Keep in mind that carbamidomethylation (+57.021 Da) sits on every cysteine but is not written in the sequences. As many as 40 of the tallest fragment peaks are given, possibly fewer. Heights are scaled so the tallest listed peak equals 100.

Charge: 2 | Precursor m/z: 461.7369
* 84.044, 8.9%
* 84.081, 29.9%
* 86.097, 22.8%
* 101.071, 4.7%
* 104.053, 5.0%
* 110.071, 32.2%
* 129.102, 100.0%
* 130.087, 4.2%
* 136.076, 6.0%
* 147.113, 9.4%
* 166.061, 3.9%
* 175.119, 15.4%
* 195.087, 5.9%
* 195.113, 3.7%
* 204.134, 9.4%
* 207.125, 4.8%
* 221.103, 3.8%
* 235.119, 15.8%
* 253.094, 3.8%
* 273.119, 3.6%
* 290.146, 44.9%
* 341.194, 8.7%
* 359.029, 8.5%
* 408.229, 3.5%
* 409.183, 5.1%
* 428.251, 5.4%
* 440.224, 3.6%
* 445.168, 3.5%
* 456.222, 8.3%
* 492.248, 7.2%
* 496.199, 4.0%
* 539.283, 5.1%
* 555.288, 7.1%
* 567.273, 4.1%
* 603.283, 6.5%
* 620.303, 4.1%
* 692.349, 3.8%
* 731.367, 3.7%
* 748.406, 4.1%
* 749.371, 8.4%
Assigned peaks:
* 84.08 = Imm-K-NH3
* 175.12 = y1
* 207.13 = b4-H2O 2+
* 273.12 = y2-NH3
* 290.15 = y2
* 603.28 = y4-NH3
* 620.30 = y4
* 731.37 = y5-NH3
* 748.41 = y5
Suggested sequence: SSKKW(+15.99)DR
Match probability: 90%
Chemical formula: C39H63N13O13; Matched intensity: 26%; Measured neutral mass: 921.459 Da; Stretches of unproven order: K4-W5

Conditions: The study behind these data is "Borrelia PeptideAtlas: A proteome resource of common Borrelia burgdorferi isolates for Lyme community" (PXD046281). Species of origin: Borreliella burgdorferi. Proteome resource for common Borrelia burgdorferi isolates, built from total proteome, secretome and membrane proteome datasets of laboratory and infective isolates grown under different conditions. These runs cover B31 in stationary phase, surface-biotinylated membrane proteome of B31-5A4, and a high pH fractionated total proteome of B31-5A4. The sample: run type: fraction series; strain: B31-5A4; extract: total proteome, high pH reversed-phase fractionation; fraction: fraction 2.